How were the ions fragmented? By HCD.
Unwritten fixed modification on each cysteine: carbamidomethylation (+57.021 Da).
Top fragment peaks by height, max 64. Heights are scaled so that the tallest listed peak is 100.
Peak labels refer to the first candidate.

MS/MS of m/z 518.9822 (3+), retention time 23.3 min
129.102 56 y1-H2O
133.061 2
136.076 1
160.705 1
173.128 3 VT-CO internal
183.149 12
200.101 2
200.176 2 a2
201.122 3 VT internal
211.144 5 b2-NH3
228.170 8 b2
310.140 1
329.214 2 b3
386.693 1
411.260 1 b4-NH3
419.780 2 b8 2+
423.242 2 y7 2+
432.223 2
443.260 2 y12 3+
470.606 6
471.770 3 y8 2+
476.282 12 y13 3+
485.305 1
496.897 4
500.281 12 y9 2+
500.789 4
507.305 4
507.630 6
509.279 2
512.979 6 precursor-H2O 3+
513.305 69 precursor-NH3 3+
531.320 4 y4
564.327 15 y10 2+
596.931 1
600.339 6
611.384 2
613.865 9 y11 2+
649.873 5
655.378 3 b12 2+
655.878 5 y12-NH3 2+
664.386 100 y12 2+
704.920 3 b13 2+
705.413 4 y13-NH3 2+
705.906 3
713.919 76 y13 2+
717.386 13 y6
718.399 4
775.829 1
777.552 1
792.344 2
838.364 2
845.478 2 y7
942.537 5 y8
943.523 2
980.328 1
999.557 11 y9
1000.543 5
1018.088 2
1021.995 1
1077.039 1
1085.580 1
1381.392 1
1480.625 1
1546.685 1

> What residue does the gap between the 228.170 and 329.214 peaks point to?
Peak-to-peak difference 101.044; matches threonine (T), residue mass 101.048.

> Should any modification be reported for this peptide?
No, there is none to report.

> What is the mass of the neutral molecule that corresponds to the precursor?
1553.925 Da, from (m/z − 1.00728) × 3.

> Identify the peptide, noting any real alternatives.
KVTVKGPKGEERVK
Estimated confidence: 0.99
Could also be: -